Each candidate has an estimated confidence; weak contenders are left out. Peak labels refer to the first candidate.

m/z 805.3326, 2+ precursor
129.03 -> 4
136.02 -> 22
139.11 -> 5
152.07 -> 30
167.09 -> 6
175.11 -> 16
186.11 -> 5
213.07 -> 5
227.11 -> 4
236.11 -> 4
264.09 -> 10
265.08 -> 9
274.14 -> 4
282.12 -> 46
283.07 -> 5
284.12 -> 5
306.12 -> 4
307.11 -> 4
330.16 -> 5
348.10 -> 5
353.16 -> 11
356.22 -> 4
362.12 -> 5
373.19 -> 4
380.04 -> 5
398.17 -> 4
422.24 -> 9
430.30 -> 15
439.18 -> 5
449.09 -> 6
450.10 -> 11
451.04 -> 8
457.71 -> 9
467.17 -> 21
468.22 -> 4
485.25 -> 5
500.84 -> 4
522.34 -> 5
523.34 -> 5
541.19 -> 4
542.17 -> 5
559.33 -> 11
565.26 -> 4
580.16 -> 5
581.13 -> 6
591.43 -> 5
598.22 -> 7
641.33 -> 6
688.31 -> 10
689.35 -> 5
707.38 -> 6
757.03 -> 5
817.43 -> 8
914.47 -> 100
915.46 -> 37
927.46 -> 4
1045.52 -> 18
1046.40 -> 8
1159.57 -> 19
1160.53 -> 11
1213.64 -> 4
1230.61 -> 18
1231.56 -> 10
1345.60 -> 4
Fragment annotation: 175.11 is y1 +R; 274.14 is y2 +V; 373.19 is y3 +V; 430.30 is y4 +G; 559.33 is y5 +E; 688.31 is y6 +E; 817.43 is y7 +E; 914.47 is y8 +P; 457.71 is y8²⁺; 1045.52 is y9 +M; 523.34 is y9²⁺; 1159.57 is y10 +N; 1230.61 is y11 +A; 1345.60 is y12 +D; 265.08 is b2 +S(+79.97)P; 380.04 is b3 +D; 565.26 is b5 +AN; 356.22 is y3-NH3; 1213.64 is y11-NH3; 167.09 is b2-H3PO4; 282.12 is b3-H3PO4; 362.12 is b3-H2O; 353.16 is b4-H3PO4; 467.17 is b5-H3PO4; 598.22 is b6-H3PO4; 468.22 is b5-H3PO4 iso1; 689.35 is y6 iso1; 915.46 is y8 iso1; 1046.40 is y9 iso1; 1160.53 is y10 iso1; 1231.56 is y11 iso1
Match: S(+79.97)PDANMPEEEGVVR
ID confidence: 0.99
Modified residues: phosphorylation on S1
Cleavages seen: 12 of 13
Organism: Mus musculus
Precursor neutral mass: 1608.651 Da

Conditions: The biological source of the sample is Mus musculus. Note that the instrument was Orbitrap Fusion Lumos. MS2 resolution: low (0.5 m/z tolerance).